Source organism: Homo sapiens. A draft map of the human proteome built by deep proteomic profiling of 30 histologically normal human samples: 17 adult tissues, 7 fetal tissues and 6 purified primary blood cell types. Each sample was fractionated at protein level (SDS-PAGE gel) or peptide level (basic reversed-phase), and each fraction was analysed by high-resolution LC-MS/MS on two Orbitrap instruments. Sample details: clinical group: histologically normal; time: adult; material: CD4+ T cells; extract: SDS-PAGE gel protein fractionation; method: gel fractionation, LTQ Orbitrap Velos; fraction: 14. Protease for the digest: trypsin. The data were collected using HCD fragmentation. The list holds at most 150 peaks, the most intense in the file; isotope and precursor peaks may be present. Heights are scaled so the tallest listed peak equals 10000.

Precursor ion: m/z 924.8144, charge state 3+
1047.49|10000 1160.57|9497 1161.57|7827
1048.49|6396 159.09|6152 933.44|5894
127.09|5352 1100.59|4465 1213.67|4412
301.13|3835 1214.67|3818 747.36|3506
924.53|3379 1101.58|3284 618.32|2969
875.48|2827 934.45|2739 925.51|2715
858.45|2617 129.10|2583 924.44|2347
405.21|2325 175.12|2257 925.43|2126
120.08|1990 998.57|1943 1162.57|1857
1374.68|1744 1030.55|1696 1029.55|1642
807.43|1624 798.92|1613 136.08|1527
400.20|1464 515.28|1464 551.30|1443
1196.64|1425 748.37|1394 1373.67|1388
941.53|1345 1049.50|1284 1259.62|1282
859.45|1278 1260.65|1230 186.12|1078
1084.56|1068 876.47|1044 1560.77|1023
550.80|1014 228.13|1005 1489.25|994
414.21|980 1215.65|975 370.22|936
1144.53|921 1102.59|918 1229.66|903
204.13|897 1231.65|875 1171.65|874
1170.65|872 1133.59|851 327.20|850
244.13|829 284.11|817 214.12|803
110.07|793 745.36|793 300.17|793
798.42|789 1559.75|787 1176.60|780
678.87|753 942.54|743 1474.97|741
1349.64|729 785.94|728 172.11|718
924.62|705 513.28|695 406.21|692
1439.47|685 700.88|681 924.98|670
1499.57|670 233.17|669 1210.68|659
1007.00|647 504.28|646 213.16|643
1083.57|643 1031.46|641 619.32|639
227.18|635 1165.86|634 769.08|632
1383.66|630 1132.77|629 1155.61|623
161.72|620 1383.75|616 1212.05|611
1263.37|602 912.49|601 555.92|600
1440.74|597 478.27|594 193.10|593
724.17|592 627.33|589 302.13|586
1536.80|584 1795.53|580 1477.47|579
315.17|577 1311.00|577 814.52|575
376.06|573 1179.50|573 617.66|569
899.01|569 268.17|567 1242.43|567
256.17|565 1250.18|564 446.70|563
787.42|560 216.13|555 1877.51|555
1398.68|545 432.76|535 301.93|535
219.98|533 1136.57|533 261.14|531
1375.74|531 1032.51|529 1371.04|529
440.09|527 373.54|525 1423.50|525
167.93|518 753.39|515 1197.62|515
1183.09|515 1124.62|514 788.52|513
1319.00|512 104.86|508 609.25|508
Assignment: NVRPDYLK(carb)AIWNVINWENVTER
Match confidence: 0.99
PTMs: carbamylation on K8; Elemental formula: C125H190N36O36; Monoisotopic mass: 2771.4143 Da; Protein: Superoxide dismutase [Mn], mitochondrial (SOD2, P04179); Location: 195-216
Peaks accounted for: imm. Y at 136.08; imm. W at 159.09; y1 at 175.12; a2 at 186.12; internal VI at 213.16; b2 at 214.12; internal IN at 228.13; y4-NH3(2+) at 244.13; internal WN at 301.13; internal WN M+1 at 302.13; internal NVI at 327.20; b3 at 370.22; internal WNV at 400.20; y3 at 405.21; y3 M+1 at 406.21; internal IWN at 414.21; y4 at 504.28; internal IWNV at 513.28; b8(2+) at 515.28; b9(2+) at 550.80; y5 at 618.32; y5 M+1 at 619.32; b6 at 745.36; y6 at 747.36; y6 M+1 at 748.37; b13-NH3(2+) at 798.42; b7 at 858.45; b7 M+1 at 859.45; y7 at 933.44; y7 M+1 at 934.45; b8 at 1029.55; b8 M+1 at 1030.55; y8 at 1047.49; y8 M+1 at 1048.49; y8 M+2 at 1049.50; b9 at 1100.59; b9 M+1 at 1101.58; b9 M+2 at 1102.59; y9 at 1160.57; y9 M+1 at 1161.57; y9 M+2 at 1162.57; b10-NH3 at 1196.64; b10 at 1213.67; b10 M+1 at 1214.67; y11 at 1373.67; y11 M+1 at 1374.68; y12 at 1559.75